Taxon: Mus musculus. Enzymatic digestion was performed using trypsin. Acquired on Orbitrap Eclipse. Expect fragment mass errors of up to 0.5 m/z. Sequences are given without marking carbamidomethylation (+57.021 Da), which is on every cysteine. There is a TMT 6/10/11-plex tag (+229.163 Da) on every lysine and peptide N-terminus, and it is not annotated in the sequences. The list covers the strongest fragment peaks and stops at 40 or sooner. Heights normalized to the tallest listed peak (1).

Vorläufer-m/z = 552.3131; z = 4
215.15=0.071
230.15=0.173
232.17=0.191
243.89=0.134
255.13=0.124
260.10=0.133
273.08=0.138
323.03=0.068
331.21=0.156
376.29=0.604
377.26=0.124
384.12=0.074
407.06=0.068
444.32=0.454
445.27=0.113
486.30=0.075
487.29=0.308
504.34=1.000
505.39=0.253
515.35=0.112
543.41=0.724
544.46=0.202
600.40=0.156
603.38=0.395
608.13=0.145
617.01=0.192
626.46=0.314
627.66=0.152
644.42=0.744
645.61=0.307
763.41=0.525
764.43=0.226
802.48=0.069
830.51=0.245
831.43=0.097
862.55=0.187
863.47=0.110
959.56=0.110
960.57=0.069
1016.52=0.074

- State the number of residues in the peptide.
  15 residues.

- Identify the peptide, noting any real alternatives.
  TLVTWEGNTLVCVQK (secure, 99%)

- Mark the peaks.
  {"y1": 376.29, "y2": 504.34, "y3": 603.38, "y4": 763.41, "y5": 862.55, "b1": 331.21, "b2": 444.32, "b3": 543.41, "b4": 644.42, "b5": 830.51, "b6": 959.56, "b7": 1016.52, "y2-H2O": 486.30, "y2-NH3": 487.29, "b4-H2O": 626.46, "a3": 515.35, "y1 iso1": 377.26, "b2 iso1": 445.27, "y2 iso1": 505.39, "b3 iso1": 544.46, "b4-H2O iso1": 627.66, "b4 iso1": 645.61, "y4 iso1": 764.43, "b5 iso1": 831.43, "y5 iso1": 863.47, "b6 iso1": 960.57}

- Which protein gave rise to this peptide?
  Retinol-binding protein 2 (Rbp2, Q08652), residues 85 to 99.

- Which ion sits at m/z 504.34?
  The peak at m/z 504.34 is assigned to y2, which represents the last 2 residues (QK), charge 1+.